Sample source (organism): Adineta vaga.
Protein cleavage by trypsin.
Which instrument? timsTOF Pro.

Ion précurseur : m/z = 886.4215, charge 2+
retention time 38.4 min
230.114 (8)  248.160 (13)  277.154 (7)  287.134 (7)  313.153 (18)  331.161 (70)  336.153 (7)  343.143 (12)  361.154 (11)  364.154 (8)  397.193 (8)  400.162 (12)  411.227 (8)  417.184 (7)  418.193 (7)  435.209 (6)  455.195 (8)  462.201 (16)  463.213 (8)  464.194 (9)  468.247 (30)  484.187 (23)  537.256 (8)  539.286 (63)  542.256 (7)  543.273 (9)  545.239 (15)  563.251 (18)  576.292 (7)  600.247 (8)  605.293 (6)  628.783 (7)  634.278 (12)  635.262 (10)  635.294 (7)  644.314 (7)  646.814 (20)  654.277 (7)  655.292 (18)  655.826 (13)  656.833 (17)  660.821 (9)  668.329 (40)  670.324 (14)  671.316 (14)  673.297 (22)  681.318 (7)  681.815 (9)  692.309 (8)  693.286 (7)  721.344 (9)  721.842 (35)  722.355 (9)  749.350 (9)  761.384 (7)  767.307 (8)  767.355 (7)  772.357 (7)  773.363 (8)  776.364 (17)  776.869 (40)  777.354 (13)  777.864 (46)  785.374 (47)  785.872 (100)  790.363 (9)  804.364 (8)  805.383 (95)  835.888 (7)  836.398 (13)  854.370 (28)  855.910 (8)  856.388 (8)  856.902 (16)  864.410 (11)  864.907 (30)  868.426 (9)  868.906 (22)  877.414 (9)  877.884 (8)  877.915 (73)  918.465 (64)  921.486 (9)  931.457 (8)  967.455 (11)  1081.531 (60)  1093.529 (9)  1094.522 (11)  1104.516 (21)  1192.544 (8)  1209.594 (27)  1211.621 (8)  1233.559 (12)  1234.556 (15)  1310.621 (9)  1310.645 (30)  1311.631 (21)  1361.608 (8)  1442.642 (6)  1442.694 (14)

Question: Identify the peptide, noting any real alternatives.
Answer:
1. TTQMTQYLHEAGYTK (prob. 99%)

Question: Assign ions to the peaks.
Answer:
- 230.114: internal-TQ
- 248.160: y_2
- 277.154: internal-YL
- 313.153: b_3-18
- 331.161: b_3
- 343.143: internal-TQM-18
- 361.154: internal-TQM
- 411.227: y_3
- 462.201: b_4
- 468.247: y_4
- 539.286: y_5
- 545.239: b_5-18
- 563.251: b_5
- 605.293: y_10^2
- 646.814: y_11-18^2
- 655.826: y_11^2
- 668.329: y_6
- 673.297: b_6-18
- 681.318: b_12^2
- 681.815: b_12^2+i
- 721.344: y_12^2
- 776.364: y_13-18^2
- 776.869: y_13-17^2
- 785.374: y_13^2
- 804.364: b_14-18^2
- 805.383: y_7
- 835.888: y_14^2
- 854.370: b_7
- 877.414: parent-18^2
- 877.915: parent-17^2
- 918.465: y_8
- 967.455: b_8
- 1081.531: y_9
- 1104.516: b_9
- 1192.544: y_10-17
- 1209.594: y_10
- 1233.559: b_10
- 1234.556: b_10+i
- 1310.645: y_11
- 1361.608: b_12